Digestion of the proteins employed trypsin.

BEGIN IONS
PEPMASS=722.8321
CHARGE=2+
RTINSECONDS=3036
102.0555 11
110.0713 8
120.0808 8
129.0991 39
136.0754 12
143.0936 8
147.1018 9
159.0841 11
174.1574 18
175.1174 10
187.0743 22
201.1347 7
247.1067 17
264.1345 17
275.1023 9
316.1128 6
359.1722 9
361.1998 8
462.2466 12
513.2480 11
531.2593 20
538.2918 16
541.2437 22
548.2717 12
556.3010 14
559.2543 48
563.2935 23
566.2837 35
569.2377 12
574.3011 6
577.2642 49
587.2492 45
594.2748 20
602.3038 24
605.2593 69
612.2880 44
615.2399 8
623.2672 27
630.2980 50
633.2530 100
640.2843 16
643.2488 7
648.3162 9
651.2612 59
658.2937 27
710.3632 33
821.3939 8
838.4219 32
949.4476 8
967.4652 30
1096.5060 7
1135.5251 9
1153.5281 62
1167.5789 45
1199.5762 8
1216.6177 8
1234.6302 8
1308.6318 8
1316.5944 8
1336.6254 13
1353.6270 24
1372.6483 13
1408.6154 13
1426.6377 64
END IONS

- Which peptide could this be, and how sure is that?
  QYGEEQFTTWR
Assignment confidence: 0.99

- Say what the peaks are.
  102.0555: immonium E; 120.0808: immonium F; 136.0754: immonium Y; 175.1174: y1; 264.1345: a2; 275.1023: b2-NH3; 316.1128: internal-GEE; 361.1998: y2; 462.2466: y3; 563.2935: y4; 577.2642: y9++; 710.3632: y5; 821.3939: y6-NH3; 838.4219: y6; 949.4476: y7-H2O; 967.4652: y7; 1096.5060: y8; 1135.5251: y9-H2O; 1153.5281: y9; 1316.5944: y10

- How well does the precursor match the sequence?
  The calculated m/z equals 722.8282; accordingly, the error equals +5.4 ppm.

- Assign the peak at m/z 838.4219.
  m/z 838.4219 is assigned as y6, that is, the last 6 residues (QFTTWR), charge 1+.

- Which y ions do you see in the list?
  y1, y2, y3, y4, y5, y6, y7, y8, y9 and y10.